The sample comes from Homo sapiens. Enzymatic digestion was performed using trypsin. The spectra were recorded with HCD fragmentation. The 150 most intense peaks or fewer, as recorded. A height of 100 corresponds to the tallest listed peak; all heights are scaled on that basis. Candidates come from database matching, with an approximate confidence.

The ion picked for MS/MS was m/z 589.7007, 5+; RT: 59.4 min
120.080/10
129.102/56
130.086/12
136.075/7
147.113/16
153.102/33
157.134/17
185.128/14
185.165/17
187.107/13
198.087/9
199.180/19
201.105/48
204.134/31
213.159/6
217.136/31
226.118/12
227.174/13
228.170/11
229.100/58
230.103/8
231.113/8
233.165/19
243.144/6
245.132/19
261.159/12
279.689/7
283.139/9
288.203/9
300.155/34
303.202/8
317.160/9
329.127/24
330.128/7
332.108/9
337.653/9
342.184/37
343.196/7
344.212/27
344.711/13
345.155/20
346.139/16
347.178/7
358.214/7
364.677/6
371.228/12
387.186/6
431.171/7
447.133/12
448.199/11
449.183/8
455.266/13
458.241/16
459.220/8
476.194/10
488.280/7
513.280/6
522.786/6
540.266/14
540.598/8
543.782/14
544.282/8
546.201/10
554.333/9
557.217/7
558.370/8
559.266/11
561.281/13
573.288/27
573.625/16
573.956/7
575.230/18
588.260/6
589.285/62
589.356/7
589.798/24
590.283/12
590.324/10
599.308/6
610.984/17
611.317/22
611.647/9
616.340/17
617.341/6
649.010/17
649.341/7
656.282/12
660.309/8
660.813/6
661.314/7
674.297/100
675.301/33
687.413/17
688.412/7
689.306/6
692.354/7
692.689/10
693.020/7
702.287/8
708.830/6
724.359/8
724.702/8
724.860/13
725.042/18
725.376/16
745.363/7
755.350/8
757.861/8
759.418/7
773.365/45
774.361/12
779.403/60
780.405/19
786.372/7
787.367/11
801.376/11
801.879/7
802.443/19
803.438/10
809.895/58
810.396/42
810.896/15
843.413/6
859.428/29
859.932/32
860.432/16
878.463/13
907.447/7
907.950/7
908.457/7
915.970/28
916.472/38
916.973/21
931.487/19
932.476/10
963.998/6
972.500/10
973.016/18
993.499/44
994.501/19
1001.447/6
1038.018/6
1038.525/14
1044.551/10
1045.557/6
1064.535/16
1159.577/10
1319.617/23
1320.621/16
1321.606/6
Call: VKDTDDVPMILVGNKC[Carbamidomethyl]DLEDERVVGK (99%)
Modified residues: carbamidomethylation on C16
Chemical formula: C124H210N34O44S2
Error: -0.4 ppm
Share of listed intensity explained: 50%
Backbone bonds with an ion: 20 of 25
Fragment annotation:
y1-H2O	129.102
y1-NH3	130.086
y1	147.113
y2-NH3	187.107
y2	204.134
b2	228.170
y5(2+)	279.689
y3	303.202
internal DDV	330.128
internal DTD	332.108
b6(2+)	337.653
internal PMI	342.184
b3	343.196
y6(2+)	344.212
y6(2+) 13C	344.711
internal MIL	358.214
b7(2+)	387.186
internal DTDD	447.133
internal PMIL	455.266
y9(2+)	522.786
y14(3+)	540.266
y14(3+) 13C	540.598
internal PMILV	554.333
y5	558.370
b5	559.266
y15(3+)	573.288
y15(3+) 13C	573.625
y15(3+) 13C2	573.956
y16(3+)	610.984
y16(3+) 13C	611.317
y16(3+) 13C2	611.647
b6-H2O	656.282
y11(2+)	660.309
y11(2+) 13C	660.813
y11(2+) 13C2	661.314
b6	674.297
b6 13C	675.301
y6	687.413
y6 13C	688.412
b13(2+)	692.354
y12(2+)	724.359
y19(3+)	724.702
y12(2+) 13C	724.860
y19(3+) 13C	725.042
y19(3+) 13C2	725.376
b7-H2O	755.350
b7	773.365
y14-NH3(2+)	801.376
y14-NH3(2+) 13C	801.879
y7	802.443
y14(2+)	809.895
y14(2+) 13C	810.396
y14(2+) 13C2	810.896
y15(2+)	859.428
y15(2+) 13C	859.932
y15(2+) 13C2	860.432
y16-NH3(2+)	907.447
y16-NH3(2+) 13C	907.950
y16-NH3(2+) 13C2	908.457
y16(2+)	915.970
y16(2+) 13C	916.472
y16(2+) 13C2	916.973
y8	931.487
y17-NH3(2+)	963.998
y17(2+)	972.500
b9	1001.447
y11	1319.617
y11 13C	1320.621